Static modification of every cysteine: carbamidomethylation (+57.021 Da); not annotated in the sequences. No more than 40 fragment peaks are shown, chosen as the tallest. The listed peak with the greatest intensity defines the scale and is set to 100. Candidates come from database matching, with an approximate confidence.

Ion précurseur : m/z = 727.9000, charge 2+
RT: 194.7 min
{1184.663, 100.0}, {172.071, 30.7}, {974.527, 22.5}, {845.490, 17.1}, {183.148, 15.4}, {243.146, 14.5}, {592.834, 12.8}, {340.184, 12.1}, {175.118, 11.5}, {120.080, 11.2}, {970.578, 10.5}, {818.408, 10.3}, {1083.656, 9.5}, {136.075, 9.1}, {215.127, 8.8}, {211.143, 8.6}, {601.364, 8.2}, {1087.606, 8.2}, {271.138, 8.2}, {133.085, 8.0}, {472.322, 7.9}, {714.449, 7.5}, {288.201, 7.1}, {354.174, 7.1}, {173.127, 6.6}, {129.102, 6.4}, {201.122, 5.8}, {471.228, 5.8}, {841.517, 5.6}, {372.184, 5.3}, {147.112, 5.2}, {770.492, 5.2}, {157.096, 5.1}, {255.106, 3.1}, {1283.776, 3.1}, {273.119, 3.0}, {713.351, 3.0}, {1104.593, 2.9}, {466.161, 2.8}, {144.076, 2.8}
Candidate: (carb)-GAVPLEMLEIALR
Assignment confidence: almost certain
Modifications: carbamylation on the N-terminus | Precursor error: -7.4 ppm | Explained intensity: 69% | Bond coverage: 10 of 12 | Organism: Homo sapiens | Neutral mass: 1453.785 Da | Order not fixed by the main ion series: G1-A2, I10-A11
Peak labels: 144.076 a2, 172.071 b2, 175.118 y1, 183.148 int(PL-CO), 211.143 int(PL), 243.146 a3, 271.138 b3, 288.201 y2, 340.184 int(PLE), 471.228 int(PLEM), 472.322 y4, 592.834 y10++, 601.364 y5, 713.351 int(PLEMLE), 714.449 y6, 845.490 y7, 974.527 y8, 1087.606 y9, 1184.663 y10

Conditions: Origin (species): Homo sapiens. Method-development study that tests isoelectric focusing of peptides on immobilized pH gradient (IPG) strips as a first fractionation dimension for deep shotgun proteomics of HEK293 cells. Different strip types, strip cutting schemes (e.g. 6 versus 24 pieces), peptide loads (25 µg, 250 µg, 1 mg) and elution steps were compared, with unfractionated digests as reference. Conditions of this sample: run type: fraction series; strain: HEK293; material: cells; dose: 1 mg peptide; fraction: 01. The digesting enzyme was trypsin. How were the ions fragmented? By HCD.